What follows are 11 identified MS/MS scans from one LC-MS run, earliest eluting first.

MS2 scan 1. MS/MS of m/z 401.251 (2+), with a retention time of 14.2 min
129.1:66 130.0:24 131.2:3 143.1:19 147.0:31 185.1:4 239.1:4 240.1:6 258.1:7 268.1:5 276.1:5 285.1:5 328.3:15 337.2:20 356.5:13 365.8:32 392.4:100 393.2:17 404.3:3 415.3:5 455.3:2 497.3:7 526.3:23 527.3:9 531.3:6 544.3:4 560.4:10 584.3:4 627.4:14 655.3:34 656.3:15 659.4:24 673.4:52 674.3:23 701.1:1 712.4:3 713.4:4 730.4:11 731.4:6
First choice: AAVRKEK, firm, 99%
Chemical formula: C34H64N12O10; Calculated monoisotopic mass: 800.4868 Da; Residues whose order the peaks leave open: none
Fragment ions:
129.1 66 y1-18
130.0 24 unknown
131.2 3 unknown
143.1 19 b2
147.0 31 y1
185.1 4 unknown
239.1 4 unknown
240.1 6 unknown
258.1 7 y2-18
268.1 5 unknown
276.1 5 y2
285.1 5 unknown
328.3 15 b6(2+)
337.2 20 unknown
356.5 13 unknown
365.8 32 y6(2+)
392.4 100 p-18(2+)
393.2 17 unknown
404.3 3 y3
415.3 5 unknown
455.3 2 unknown
497.3 7 unknown
526.3 23 b5
527.3 9 b5 13C
531.3 6 unknown
544.3 4 unknown
560.4 10 y4
584.3 4 unknown
627.4 14 a6
655.3 34 b6
656.3 15 b6 13C
659.4 24 y5
673.4 52 unknown
674.3 23 unknown
701.1 1 unknown
712.4 3 y6-18
713.4 4 y6-17
730.4 11 y6
731.4 6 y6 13C

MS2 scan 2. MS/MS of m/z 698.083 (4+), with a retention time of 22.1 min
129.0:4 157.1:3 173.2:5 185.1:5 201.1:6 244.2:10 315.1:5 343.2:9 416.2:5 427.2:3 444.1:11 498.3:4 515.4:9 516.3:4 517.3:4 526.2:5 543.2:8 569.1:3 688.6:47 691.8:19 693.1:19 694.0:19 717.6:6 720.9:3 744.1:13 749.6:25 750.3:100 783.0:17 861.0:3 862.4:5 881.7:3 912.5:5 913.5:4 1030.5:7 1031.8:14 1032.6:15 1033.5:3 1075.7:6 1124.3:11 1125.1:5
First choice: AENEVPSPASSHHSSNQPASLTEEKR, good, 90%
Chemical formula: C114H181N37O45; Calculated monoisotopic mass: 2788.3012 Da; Protein's organism: Mus musculus; Residues whose order the peaks leave open: A1-E2, P8-S11, H12-Q17, P18-A19, S20-R26
Fragment ions:
129.0 4 unknown
157.1 3 y1-18
173.2 5 a2
185.1 5 unknown
201.1 6 b2
244.2 10 unknown
315.1 5 b3
343.2 9 unknown
416.2 5 a4
427.2 3 unknown
444.1 11 b4
498.3 4 unknown
515.4 9 unknown
516.3 4 unknown
517.3 4 unknown
526.2 5 b5-17
543.2 8 b5
569.1 3 unknown
688.6 47 y19(3+)
691.8 19 unknown
693.1 19 unknown
694.0 19 unknown
717.6 6 unknown
720.9 3 unknown
744.1 13 unknown
749.6 25 unknown
750.3 100 unknown
783.0 17 y22(3+)
861.0 3 y15(2+)
862.4 5 y7
881.7 3 unknown
912.5 5 unknown
913.5 4 unknown
1030.5 7 y9
1031.8 14 y19(2+)
1032.6 15 unknown
1033.5 3 unknown
1075.7 6 y20(2+)
1124.3 11 y21(2+)
1125.1 5 unknown

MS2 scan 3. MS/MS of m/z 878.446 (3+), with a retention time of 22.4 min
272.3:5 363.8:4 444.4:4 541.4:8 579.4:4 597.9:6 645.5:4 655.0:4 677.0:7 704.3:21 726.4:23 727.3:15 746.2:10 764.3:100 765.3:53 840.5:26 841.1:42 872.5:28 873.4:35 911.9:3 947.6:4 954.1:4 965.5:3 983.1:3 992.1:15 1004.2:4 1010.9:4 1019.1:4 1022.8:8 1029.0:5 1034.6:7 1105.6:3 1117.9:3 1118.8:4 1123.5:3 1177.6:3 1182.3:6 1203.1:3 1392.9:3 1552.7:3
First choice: GDRQYNHPILSSATQTPTHEKPR, good, 90%
Chemical formula: C112H177N37O37; Calculated monoisotopic mass: 2632.3106 Da; Protein's organism: Mus musculus; Residues whose order the peaks leave open: G1-Q4, Y5-I9, L10-S11, S12-Q15, T16-E20, P22-R23
Fragment ions:
272.3 5 y2
363.8 4 unknown
444.4 4 unknown
541.4 8 b9(2+)
579.4 4 unknown
597.9 6 unknown
645.5 4 unknown
655.0 4 unknown
677.0 7 y12(2+)
704.3 21 unknown
726.4 23 y19(3+)
727.3 15 unknown
746.2 10 unknown
764.3 100 unknown
765.3 53 unknown
840.5 26 unknown
841.1 42 unknown
872.5 28 p-18(3+)
873.4 35 unknown
911.9 3 unknown
947.6 4 y8-18
954.1 4 unknown
965.5 3 y8
983.1 3 unknown
992.1 15 unknown
1004.2 4 unknown
1010.9 4 unknown
1019.1 4 unknown
1022.8 8 unknown
1029.0 5 unknown
1034.6 7 unknown
1105.6 3 unknown
1117.9 3 b20(2+)
1118.8 4 unknown
1123.5 3 unknown
1177.6 3 unknown
1182.3 6 unknown
1203.1 3 unknown
1392.9 3 unknown
1552.7 3 y14

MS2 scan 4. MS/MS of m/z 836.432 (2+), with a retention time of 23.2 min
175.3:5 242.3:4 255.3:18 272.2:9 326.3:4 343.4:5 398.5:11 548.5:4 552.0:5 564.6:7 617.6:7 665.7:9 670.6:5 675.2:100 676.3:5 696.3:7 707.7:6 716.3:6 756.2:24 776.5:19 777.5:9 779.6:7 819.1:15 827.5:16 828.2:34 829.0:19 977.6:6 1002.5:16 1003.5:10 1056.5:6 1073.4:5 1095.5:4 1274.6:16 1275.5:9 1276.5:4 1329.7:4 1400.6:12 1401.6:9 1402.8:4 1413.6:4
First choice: LQRGGSAPEGAAYAAPR, firm, 99%
Chemical formula: C71H114N24O23; Calculated monoisotopic mass: 1670.8489 Da; Protein's organism: Mus musculus; Residues whose order the peaks leave open: L1-Q2, G4-S6, P8-E9, G10-A12, Y13-A14
Fragment ions:
175.3 5 y1
242.3 4 b2
255.3 18 y2-17
272.2 9 y2
326.3 4 y3-17
343.4 5 y3
398.5 11 b3
548.5 4 b12(2+)
552.0 5 unknown
564.6 7 unknown
617.6 7 unknown
665.7 9 b14(2+)
670.6 5 b7
675.2 100 unknown
676.3 5 unknown
696.3 7 unknown
707.7 6 unknown
716.3 6 unknown
756.2 24 unknown
776.5 19 y8
777.5 9 y8 13C
779.6 7 unknown
819.1 15 unknown
827.5 16 p-18(2+)
828.2 34 unknown
829.0 19 unknown
977.6 6 unknown
1002.5 16 y10
1003.5 10 y10 13C
1056.5 6 y11-17
1073.4 5 y11
1095.5 4 b12
1274.6 16 y14
1275.5 9 y14 13C
1276.5 4 unknown
1329.7 4 b14
1400.6 12 b15
1401.6 9 b15 13C
1402.8 4 unknown
1413.6 4 y15-17

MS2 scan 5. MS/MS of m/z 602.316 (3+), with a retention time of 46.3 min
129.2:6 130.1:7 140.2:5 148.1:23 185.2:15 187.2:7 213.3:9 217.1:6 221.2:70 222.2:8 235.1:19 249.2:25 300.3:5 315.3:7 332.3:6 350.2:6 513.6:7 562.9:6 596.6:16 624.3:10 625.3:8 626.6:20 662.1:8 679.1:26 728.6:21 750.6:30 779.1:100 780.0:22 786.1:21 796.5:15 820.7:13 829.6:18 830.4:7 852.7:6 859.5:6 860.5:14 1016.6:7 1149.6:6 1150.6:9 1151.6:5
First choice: M(+15.99)SRYLLFVLSMVDSK, good, 90%
Chemical formula: C81H133N19O23S2; Calculated monoisotopic mass: 1803.9263 Da; Protein's organism: Mus musculus; Residues whose order the peaks leave open: M1-Y4, L5-V8, L9-M11, D13-K15
Fragment ions:
129.2 6 unknown
130.1 7 unknown
140.2 5 unknown
148.1 23 unknown
185.2 15 unknown
187.2 7 unknown
213.3 9 unknown
217.1 6 unknown
221.2 70 unknown
222.2 8 unknown
235.1 19 unknown
249.2 25 unknown
300.3 5 unknown
315.3 7 unknown
332.3 6 unknown
350.2 6 unknown
513.6 7 unknown
562.9 6 unknown
596.6 16 unknown
624.3 10 unknown
625.3 8 unknown
626.6 20 y11(2+)
662.1 8 unknown
679.1 26 b11(2+)
728.6 21 b12(2+)
750.6 30 unknown
779.1 100 y7
780.0 22 y7 13C
786.1 21 b13(2+) or y13(2+)
796.5 15 unknown
820.7 13 unknown
829.6 18 y14(2+) or b14(2+)
830.4 7 unknown
852.7 6 unknown
859.5 6 unknown
860.5 14 unknown
1016.6 7 unknown
1149.6 6 unknown
1150.6 9 unknown
1151.6 5 unknown

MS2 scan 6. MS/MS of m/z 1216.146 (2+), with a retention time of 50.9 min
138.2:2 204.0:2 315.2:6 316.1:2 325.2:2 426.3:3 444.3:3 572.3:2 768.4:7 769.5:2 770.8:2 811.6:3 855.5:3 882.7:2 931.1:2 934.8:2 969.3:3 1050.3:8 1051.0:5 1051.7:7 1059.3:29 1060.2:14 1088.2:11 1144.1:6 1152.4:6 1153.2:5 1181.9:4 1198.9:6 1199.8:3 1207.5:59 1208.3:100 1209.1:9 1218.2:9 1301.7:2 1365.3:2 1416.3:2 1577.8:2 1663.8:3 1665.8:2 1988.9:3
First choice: QQPYQMRPSLYALSPVKEPAK, good, 90%
Chemical formula: C110H175N29O31S; Calculated monoisotopic mass: 2430.2730 Da; Protein's organism: Mus musculus; Residues whose order the peaks leave open: P3-L13, P15-V16, P19-K21
Fragment ions:
138.2 2 unknown
204.0 2 unknown
315.2 6 y3
316.1 2 unknown
325.2 2 unknown
426.3 3 y4-18
444.3 3 y4
572.3 2 y5
768.4 7 y7
769.5 2 y7 13C
770.8 2 unknown
811.6 3 unknown
855.5 3 y8
882.7 2 unknown
931.1 2 unknown
934.8 2 unknown
969.3 3 unknown
1050.3 8 b18-18(2+)
1051.0 5 unknown
1051.7 7 unknown
1059.3 29 b18(2+)
1060.2 14 unknown
1088.2 11 y19(2+)
1144.1 6 unknown
1152.4 6 y20(2+)
1153.2 5 unknown
1181.9 4 unknown
1198.9 6 unknown
1199.8 3 unknown
1207.5 59 p-18(2+)
1208.3 100 unknown
1209.1 9 unknown
1218.2 9 unknown
1301.7 2 unknown
1365.3 2 unknown
1416.3 2 unknown
1577.8 2 unknown
1663.8 3 b14
1665.8 2 unknown
1988.9 3 unknown

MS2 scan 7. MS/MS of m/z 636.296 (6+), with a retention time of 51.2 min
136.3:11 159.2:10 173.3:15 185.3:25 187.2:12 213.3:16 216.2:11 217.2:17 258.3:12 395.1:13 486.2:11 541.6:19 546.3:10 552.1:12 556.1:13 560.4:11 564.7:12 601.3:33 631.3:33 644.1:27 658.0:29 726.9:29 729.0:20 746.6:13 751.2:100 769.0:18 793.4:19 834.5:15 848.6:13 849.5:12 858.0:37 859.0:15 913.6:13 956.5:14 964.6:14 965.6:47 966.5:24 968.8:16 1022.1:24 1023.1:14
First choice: VSTAGSEGDRPEQPFIVLSQEEYGEHHSSIMHCR, good, 90%
Chemical formula: C161H246N48O56S2; Calculated monoisotopic mass: 3811.7319 Da; Protein's organism: Mus musculus; Residues whose order the peaks leave open: V1-S2, T3-Q13, P14-V17, S19-Q20, Y23-I30, M31-R34
Fragment ions:
136.3 11 imm Y
159.2 10 a2
173.3 15 unknown
185.3 25 unknown
187.2 12 b2
213.3 16 unknown
216.2 11 unknown
217.2 17 unknown
258.3 12 unknown
395.1 13 unknown
486.2 11 unknown
541.6 19 unknown
546.3 10 y4
552.1 12 unknown
556.1 13 unknown
560.4 11 unknown
564.7 12 unknown
601.3 33 unknown
631.3 33 unknown
644.1 27 unknown
658.0 29 b13(2+)
726.9 29 unknown
729.0 20 y12(2+)
746.6 13 unknown
751.2 100 unknown
769.0 18 unknown
793.4 19 y13(2+)
834.5 15 unknown
848.6 13 unknown
849.5 12 unknown
858.0 37 y14(2+)
859.0 15 unknown
913.6 13 unknown
956.5 14 unknown
964.6 14 unknown
965.6 47 y16(2+)
966.5 24 unknown
968.8 16 unknown
1022.1 24 y17(2+)
1023.1 14 unknown

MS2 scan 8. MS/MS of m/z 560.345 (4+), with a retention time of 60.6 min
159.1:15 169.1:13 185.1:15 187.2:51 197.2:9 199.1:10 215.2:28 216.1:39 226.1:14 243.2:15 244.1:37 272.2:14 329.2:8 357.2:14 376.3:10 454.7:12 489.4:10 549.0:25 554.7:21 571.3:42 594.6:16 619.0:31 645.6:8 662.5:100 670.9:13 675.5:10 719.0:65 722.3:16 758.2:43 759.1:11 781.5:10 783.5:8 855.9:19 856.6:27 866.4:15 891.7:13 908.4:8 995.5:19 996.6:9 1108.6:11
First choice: TLELAPVPPRASPKPPTLIIK, good, 90%
Chemical formula: C105H180N26O27; Calculated monoisotopic mass: 2237.3511 Da; Protein's organism: Mus musculus; Residues whose order the peaks leave open: T1-L2, E3-L4, P6-V7, P8-K14, P15-T17, L18-K21
Fragment ions:
159.1 15 unknown
169.1 13 unknown
185.1 15 unknown
187.2 51 a2
197.2 9 b2-18
199.1 10 unknown
215.2 28 b2
216.1 39 unknown
226.1 14 unknown
243.2 15 y2-17
244.1 37 y4(2+)
272.2 14 unknown
329.2 8 unknown
357.2 14 unknown
376.3 10 unknown
454.7 12 unknown
489.4 10 unknown
549.0 25 unknown
554.7 21 unknown
571.3 42 y16(3+)
594.6 16 unknown
619.0 31 unknown
645.6 8 unknown
662.5 100 unknown
670.9 13 unknown
675.5 10 y19(3+)
719.0 65 unknown
722.3 16 unknown
758.2 43 y14(2+)
759.1 11 unknown
781.5 10 y7
783.5 8 unknown
855.9 19 y16(2+)
856.6 27 unknown
866.4 15 unknown
891.7 13 y17(2+)
908.4 8 unknown
995.5 19 unknown
996.6 9 unknown
1108.6 11 unknown

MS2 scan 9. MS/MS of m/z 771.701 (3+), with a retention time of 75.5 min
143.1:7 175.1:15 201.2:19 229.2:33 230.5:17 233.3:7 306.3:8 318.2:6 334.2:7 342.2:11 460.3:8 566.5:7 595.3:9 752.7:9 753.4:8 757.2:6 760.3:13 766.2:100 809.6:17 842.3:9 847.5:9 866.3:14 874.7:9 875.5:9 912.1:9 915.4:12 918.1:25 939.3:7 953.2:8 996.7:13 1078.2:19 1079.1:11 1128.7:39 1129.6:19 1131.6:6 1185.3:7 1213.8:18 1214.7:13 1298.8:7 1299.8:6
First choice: QWTDRIMAEFFQQGDRER, good, 90%
Chemical formula: C100H149N31O31S; Calculated monoisotopic mass: 2312.0756 Da; Protein's organism: Mus musculus; Residues whose order the peaks leave open: Q1-D4, R5-I6, M7-E9, F10-Q12, Q13-D15, R16-E17
Fragment ions:
143.1 7 unknown
175.1 15 y1
201.2 19 unknown
229.2 33 unknown
230.5 17 y3(2+)
233.3 7 unknown
306.3 8 unknown
318.2 6 unknown
334.2 7 unknown
342.2 11 unknown
460.3 8 y3
566.5 7 b9(2+)
595.3 9 y14(3+)
752.7 9 unknown
753.4 8 unknown
757.2 6 y12(2+)
760.3 13 y6
766.2 100 unknown
809.6 17 unknown
842.3 9 unknown
847.5 9 unknown
866.3 14 unknown
874.7 9 unknown
875.5 9 unknown
912.1 9 unknown
915.4 12 unknown
918.1 25 unknown
939.3 7 unknown
953.2 8 unknown
996.7 13 b16-18(2+)
1078.2 19 unknown
1079.1 11 unknown
1128.7 39 unknown
1129.6 19 unknown
1131.6 6 b9
1185.3 7 unknown
1213.8 18 unknown
1214.7 13 unknown
1298.8 7 unknown
1299.8 6 unknown

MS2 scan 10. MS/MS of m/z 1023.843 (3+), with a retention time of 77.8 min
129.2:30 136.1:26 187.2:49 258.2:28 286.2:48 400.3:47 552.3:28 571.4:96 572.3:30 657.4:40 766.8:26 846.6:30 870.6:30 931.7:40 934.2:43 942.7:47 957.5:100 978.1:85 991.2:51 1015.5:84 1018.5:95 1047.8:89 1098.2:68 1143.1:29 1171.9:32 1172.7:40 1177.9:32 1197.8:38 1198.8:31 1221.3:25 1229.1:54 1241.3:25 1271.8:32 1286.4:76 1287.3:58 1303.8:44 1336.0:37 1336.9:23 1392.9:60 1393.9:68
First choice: VWNVDNFTPIGEIKGHDSPINAICTNSK, good, 90%
Chemical formula: C135H209N37O43S; Calculated monoisotopic mass: 3068.5026 Da; Protein's organism: Mus musculus; Residues whose order the peaks leave open: V1-W2, P9-I10, G11-I23, C24-K28
Fragment ions:
129.2 30 unknown
136.1 26 unknown
187.2 49 unknown
258.2 28 a2
286.2 48 b2
400.3 47 b3
552.3 28 y5
571.4 96 unknown
572.3 30 unknown
657.4 40 unknown
766.8 26 unknown
846.6 30 unknown
870.6 30 unknown
931.7 40 unknown
934.2 43 unknown
942.7 47 y18(2+)
957.5 100 unknown
978.1 85 unknown
991.2 51 unknown
1015.5 84 unknown
1018.5 95 unknown
1047.8 89 y20(2+)
1098.2 68 y21(2+)
1143.1 29 unknown
1171.9 32 y22(2+)
1172.7 40 unknown
1177.9 32 unknown
1197.8 38 unknown
1198.8 31 unknown
1221.3 25 unknown
1229.1 54 y23(2+)
1241.3 25 unknown
1271.8 32 unknown
1286.4 76 y24(2+)
1287.3 58 unknown
1303.8 44 unknown
1336.0 37 y25(2+)
1336.9 23 unknown
1392.9 60 y26(2+)
1393.9 68 unknown

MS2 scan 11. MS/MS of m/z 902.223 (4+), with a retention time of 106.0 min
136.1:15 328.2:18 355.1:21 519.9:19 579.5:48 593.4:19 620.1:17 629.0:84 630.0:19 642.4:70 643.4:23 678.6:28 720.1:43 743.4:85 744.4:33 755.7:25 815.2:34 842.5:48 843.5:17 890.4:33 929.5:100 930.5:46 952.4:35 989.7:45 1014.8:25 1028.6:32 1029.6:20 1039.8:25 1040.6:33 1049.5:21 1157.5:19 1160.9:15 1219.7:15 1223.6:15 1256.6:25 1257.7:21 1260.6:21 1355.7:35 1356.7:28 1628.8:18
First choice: EVVIQAIREFAVTATPEQYSLCEVSVTPEGVIK, good, 90%
Chemical formula: C161H261N39O52S; Calculated monoisotopic mass: 3604.8699 Da; Protein's organism: Mus musculus; Residues whose order the peaks leave open: E1-V3, I4-E9, T13-A14, P16-L21, P28-K33
Fragment ions:
136.1 15 imm Y
328.2 18 b3
355.1 21 unknown
519.9 19 b9(2+)
579.5 48 y11(2+)
593.4 19 b10(2+)
620.1 17 b11-18(2+)
629.0 84 b11(2+)
630.0 19 unknown
642.4 70 y6
643.4 23 y6 13C
678.6 28 b12(2+)
720.1 43 unknown
743.4 85 y7
744.4 33 y7 13C
755.7 25 unknown
815.2 34 b15(2+)
842.5 48 y8
843.5 17 y8 13C
890.4 33 unknown
929.5 100 y9
930.5 46 y9 13C
952.4 35 unknown
989.7 45 y18(2+)
1014.8 25 unknown
1028.6 32 y10
1029.6 20 y10 13C
1039.8 25 y19(2+)
1040.6 33 unknown
1049.5 21 unknown
1157.5 19 y11
1160.9 15 unknown
1219.7 15 unknown
1223.6 15 unknown
1256.6 25 b11
1257.7 21 b11 13C
1260.6 21 y12
1355.7 35 b12
1356.7 28 unknown
1628.8 18 b15

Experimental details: Origin (species): Mus musculus. Recorded for this sample: strain: Swiss; material: brain synaptic membrane fraction; time: postnatal day 15. Digestion: trypsin. Data were collected with HCD fragmentation on Orbitrap Fusion. Fragment masses are of low resolution, good to about 0.5 m/z.